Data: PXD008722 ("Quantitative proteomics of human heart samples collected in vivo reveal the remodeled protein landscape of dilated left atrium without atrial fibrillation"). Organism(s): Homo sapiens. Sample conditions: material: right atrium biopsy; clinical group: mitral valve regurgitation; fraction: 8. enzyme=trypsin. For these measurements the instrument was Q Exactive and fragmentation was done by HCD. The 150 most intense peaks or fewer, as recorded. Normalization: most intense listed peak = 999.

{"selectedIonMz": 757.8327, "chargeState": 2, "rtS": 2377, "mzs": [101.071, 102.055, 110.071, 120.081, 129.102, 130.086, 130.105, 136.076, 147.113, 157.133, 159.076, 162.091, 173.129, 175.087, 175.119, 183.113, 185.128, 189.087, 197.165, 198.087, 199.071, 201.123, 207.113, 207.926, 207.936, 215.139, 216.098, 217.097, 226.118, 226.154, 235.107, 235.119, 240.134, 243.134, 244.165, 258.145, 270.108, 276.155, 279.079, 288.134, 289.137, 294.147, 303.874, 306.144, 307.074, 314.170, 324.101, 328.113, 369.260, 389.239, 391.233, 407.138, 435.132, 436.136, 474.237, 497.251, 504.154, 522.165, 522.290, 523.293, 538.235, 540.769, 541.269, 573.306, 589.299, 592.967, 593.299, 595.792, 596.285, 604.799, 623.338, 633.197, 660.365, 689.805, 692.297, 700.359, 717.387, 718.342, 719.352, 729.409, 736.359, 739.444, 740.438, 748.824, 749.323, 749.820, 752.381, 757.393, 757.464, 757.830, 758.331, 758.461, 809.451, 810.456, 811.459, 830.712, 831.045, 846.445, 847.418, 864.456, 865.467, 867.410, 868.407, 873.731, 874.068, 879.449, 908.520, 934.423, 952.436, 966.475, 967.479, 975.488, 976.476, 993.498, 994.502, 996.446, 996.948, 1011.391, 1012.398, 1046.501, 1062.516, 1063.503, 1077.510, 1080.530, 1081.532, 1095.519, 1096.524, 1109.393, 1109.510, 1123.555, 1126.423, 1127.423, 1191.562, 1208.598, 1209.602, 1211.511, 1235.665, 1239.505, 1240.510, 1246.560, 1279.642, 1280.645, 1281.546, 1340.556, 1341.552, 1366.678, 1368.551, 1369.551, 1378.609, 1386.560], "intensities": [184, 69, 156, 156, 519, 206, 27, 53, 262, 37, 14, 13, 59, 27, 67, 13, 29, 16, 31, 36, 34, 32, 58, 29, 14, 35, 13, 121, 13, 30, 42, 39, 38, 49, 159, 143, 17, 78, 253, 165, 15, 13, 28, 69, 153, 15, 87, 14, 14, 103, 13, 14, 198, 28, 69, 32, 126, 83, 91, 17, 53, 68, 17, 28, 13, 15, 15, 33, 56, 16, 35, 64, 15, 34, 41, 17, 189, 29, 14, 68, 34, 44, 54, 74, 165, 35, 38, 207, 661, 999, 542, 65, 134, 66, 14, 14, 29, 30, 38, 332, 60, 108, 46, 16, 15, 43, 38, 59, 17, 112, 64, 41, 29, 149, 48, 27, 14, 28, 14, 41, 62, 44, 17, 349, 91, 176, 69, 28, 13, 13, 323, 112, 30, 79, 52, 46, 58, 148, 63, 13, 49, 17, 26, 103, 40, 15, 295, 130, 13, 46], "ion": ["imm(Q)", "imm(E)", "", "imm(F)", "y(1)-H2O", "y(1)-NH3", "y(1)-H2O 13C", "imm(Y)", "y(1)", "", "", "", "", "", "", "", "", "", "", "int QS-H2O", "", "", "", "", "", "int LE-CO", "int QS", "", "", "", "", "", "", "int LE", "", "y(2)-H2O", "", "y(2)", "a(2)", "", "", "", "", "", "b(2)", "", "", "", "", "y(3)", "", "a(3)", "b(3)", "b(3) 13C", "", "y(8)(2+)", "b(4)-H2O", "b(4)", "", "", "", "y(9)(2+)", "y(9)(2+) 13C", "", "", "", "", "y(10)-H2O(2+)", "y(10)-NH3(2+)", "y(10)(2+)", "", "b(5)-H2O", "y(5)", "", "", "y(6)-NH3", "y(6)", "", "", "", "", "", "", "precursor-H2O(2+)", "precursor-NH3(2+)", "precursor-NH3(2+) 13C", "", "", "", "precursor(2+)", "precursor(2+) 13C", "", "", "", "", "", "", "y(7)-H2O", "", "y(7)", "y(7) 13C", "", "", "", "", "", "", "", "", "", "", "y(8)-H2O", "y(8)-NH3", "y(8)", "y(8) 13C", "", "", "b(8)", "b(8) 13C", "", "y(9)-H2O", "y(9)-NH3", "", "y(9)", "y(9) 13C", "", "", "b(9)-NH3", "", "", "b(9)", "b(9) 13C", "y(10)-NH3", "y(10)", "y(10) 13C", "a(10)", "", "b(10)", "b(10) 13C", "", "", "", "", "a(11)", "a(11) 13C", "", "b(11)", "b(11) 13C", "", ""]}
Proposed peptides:
- C(pyrocam)YQSEFGRDLEK, medium